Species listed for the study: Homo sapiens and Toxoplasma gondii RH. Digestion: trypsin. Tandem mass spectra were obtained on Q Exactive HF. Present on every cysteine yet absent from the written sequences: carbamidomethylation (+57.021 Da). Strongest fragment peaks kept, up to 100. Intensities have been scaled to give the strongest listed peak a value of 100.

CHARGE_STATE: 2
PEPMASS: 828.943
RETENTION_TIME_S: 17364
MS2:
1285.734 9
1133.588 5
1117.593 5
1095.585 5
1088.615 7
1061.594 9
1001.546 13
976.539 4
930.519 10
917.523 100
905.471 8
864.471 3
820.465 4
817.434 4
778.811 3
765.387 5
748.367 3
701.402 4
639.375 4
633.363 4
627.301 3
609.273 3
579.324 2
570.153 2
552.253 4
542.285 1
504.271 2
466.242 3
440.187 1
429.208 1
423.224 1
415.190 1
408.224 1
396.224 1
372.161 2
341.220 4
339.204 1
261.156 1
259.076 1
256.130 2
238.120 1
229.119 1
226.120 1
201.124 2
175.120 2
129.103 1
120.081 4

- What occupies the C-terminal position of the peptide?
  Arginine (R).

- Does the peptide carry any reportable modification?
  Yes, it is modified: cyclisation to pyroglutamate on the N-terminus and oxidation on M2.

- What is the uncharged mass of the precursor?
  Mass (neutral) 1655.871 Da, computed as (m/z − 1.00728) × 2.

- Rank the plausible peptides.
  [Gln->pyro-Glu]-QM[Oxidation]LPTGIPQLLGFSR
How sure: firm

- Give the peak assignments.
  175.120 [y1]; 466.242 [y4]; 579.324 [y5]; 820.465 [y7]; 917.523 [y8]; 1285.734 [y12]; 259.076 [b2]; 372.161 [b3]; 552.253 [b5-H2O]; 609.273 [b6-H2O]; 226.120 [internal PQ]; 238.120 [internal PTG-H2O]; 256.130 [internal PTG]; 339.204 [internal IPQ]; 396.224 [internal GIPQ]; 120.081 [immonium F]

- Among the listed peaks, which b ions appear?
  b2 and b3.

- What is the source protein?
  Dihydropteroate synthase (BN1205_074700, B6KBG5, Toxoplasma gondii), residues 645 to 659.

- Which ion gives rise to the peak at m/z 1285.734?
  mz=1285.734; ion=y12; description=the last 12 residues (PTGIPQLLGFSR), charge 1+

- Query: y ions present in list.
  y1, y4, y5, y7, y8 and y12.